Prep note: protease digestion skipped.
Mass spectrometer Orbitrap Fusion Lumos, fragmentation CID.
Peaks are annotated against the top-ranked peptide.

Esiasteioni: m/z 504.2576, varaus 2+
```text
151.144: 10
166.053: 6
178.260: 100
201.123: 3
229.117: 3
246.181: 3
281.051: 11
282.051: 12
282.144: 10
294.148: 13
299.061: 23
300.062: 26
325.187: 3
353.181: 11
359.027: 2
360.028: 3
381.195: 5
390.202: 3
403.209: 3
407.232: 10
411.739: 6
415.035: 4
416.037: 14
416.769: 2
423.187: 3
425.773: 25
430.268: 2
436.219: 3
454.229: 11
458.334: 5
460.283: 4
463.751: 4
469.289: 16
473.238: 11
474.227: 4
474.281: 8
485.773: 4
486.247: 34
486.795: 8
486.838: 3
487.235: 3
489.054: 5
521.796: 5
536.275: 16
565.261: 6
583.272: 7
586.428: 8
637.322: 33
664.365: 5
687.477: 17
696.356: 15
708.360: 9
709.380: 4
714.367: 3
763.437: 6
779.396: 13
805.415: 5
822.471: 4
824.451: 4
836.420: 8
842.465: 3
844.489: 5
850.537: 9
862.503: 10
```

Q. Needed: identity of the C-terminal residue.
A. Methionine [M].

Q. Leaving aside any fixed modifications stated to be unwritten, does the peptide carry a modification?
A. Yes, modified as follows: oxidation on M9.

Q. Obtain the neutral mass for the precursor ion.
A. Neutral mass = 2 × (m/z − 1.00728) = 1006.501 Da.

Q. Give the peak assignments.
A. y1 at 166.053, a2 at 201.123, b2 at 229.117, b3-H2O at 282.144, y2 at 294.148, b4-H2O at 353.181, y7-H2O 2+ at 381.195, y7 2+ at 390.202, y3 at 407.232, b5-H2O at 454.229, y4 at 536.275, b6-H2O at 583.272, y5 at 637.322, b7-H2O at 696.356, y6 at 708.360, b7 at 714.367, y7 at 779.396, b8-H2O at 824.451, b8 at 842.465

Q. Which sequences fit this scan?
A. EVAATEIKM(ox)
Confidence in the match: 0.99
Runners-up: -
Likely co-fragmented peptide: ASYTKIVVK, charge 2, m/z 504.81; its peaks: y2 at 246.181, b4 at 423.187, y4 at 458.334, y5 at 586.428, b6 at 664.365, y6 at 687.477, b7 at 763.437, y7 at 850.537, b8 at 862.503